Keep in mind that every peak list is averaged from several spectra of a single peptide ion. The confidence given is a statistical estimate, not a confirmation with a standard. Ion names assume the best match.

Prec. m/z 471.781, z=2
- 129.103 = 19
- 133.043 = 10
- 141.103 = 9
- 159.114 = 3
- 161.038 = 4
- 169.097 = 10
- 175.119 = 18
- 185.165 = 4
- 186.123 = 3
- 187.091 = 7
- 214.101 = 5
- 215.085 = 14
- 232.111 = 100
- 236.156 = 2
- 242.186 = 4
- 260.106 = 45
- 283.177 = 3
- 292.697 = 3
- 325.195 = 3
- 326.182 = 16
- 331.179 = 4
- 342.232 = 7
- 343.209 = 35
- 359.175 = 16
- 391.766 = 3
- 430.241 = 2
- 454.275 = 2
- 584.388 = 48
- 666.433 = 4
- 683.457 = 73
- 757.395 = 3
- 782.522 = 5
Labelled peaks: y1 = 175.119, y3 = 343.209, y4 2+ = 236.156, y5 = 584.388, y5 2+ = 292.697, y6 = 683.457, y6 2+ = 342.232, y7 = 782.522, y7 2+ = 391.766, b2 = 260.106, b3 = 359.175, y3-H2O = 325.195, y3-NH3 = 326.182, y4-NH3 = 454.275, y6-NH3 = 666.433, a1 = 133.043, a2 = 232.111, a3 = 331.179, internal PA-CO = 141.103, internal PA = 169.097, internal LK = 242.186
Sequence: C(cam)VVLKPAR
Confidence in the match: near certain
Modified residues: carbamidomethylation on C1; Molecular formula: C41H75N13O10S; Calculated mass: 941.5481 Da; Matched intensity: 86%; Backbone bonds with an ion: 6 of 7

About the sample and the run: Taxon: Escherichia coli. The experiment used HCD for fragmentation.